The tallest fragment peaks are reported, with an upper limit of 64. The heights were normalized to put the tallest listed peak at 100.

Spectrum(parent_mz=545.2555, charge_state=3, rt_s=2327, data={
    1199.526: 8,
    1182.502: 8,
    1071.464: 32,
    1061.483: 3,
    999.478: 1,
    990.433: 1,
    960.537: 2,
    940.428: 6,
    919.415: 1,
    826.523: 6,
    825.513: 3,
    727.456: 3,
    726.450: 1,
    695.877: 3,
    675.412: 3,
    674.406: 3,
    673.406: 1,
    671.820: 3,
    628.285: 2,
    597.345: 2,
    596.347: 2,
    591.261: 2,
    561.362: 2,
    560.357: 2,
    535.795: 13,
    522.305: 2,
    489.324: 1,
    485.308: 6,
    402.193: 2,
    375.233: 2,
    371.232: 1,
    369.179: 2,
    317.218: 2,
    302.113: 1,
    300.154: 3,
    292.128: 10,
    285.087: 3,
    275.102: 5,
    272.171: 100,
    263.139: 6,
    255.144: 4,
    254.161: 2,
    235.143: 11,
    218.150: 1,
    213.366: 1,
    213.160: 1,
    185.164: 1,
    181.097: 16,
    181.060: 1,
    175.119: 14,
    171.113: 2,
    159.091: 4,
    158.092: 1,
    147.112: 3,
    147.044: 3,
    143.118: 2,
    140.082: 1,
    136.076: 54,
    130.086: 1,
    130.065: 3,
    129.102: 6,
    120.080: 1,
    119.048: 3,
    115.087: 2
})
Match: YQMNRPEAAWDPR
Probability: 99%
Modified residues: none; Calculated mass: 1632.7467 Da; Cleavages seen: 5 of 12; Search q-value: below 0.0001
Fragment matches: imm. Y (136.076), y1-17 (158.092), imm. W (159.091), y1 (175.119), y2-18 (254.161), y2-17 (255.144), y2 (272.171), b2-17 (275.102), b2 (292.128), internal WD (302.113), internal PEAA (369.179), internal MNR (402.193), y11^2+ (671.820), b7 (919.415), b9 (1061.483)

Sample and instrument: The sample is from Maribacter sp. MAR_2009_72. Sample conditions: strain: MAR_2009_72 (DSM 29384); material: cells; medium: HaHa_100V with 0.3 g/L casamino acids; treatment: galactose; dose: 2 g/L; time: harvest at OD600 0.25. Protease for the digest: trypsin. Instrument used: Q Exactive HF. Fragmentation used: HCD.